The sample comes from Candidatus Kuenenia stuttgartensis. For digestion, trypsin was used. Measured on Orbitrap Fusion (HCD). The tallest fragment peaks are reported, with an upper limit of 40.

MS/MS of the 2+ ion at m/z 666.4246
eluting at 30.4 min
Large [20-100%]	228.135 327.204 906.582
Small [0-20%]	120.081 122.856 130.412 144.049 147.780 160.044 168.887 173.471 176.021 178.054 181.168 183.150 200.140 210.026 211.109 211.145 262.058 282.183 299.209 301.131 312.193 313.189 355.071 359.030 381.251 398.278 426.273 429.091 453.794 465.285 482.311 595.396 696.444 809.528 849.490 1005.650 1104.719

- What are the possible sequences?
  LNVVPITIPPLR [99%]

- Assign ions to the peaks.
  y8	906.582
b2	228.135
b3	327.204
y4	482.311
y6	696.444
y9	1005.650
y4-NH3	465.285
int(PI-CO)	183.150
y10	1104.719
y8 2+	453.794
b4	426.273
y7	809.528
int(NVV)	313.189
a4	398.278
y5	595.396
int(PI)	211.145
a3	299.209
a2	200.140
int(PIT)	312.193
b2-NH3	211.109

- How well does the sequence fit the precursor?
  m/z calculated: 666.4241. Resulting error: +0.7 ppm.

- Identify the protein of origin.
  Acetoacetate metabolism regulatory protein AtoC (atoC, Q1PXP1, Kuenenia stuttgartiensis), residues 304 to 315.